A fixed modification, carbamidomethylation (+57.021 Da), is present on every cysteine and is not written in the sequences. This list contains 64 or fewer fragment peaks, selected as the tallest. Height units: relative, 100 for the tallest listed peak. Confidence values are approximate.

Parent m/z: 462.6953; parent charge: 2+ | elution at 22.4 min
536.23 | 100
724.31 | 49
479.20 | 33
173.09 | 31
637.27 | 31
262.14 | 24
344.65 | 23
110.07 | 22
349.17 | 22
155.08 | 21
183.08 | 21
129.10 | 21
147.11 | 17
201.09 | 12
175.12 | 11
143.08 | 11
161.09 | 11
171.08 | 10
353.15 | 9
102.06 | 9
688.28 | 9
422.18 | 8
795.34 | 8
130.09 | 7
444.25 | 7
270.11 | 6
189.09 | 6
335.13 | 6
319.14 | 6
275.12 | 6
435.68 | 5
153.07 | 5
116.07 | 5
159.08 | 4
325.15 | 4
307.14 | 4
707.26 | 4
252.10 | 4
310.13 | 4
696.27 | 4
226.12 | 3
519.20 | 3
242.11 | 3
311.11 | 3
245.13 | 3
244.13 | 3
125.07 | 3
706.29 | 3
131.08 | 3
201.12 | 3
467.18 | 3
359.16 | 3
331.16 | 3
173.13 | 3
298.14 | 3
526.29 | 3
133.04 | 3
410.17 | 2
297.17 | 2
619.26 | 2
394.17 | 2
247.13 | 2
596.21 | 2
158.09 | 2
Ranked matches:
#1 EASTGGCSR | confident
Theoretical neutral mass: 923.3767 Da; Precursor error: -0.7 ppm; Bonds covered: 7 of 8; Measured neutral mass: 923.376 Da
Fragment ions:
536.23 y5
724.31 y7
479.20 y4
173.09 a2
637.27 y6
183.08 b2-H2O
201.09 b2
175.12 y1
161.09 internal ST-CO
171.08 internal ST-H2O
102.06 a1
422.18 y3
795.34 y8
270.11 b3-H2O
189.09 internal ST
319.14 y6++
159.08 internal AS
310.13 y6-H2O++
519.20 y5-NH3
245.13 y2-NH3
131.08 internal AS-CO
133.04 imm(C(cam))
619.26 y6-H2O
158.09 y1-NH3

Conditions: Enzymatic digestion was performed using trypsin. Spectra were acquired by HCD fragmentation; the instrument was Q Exactive.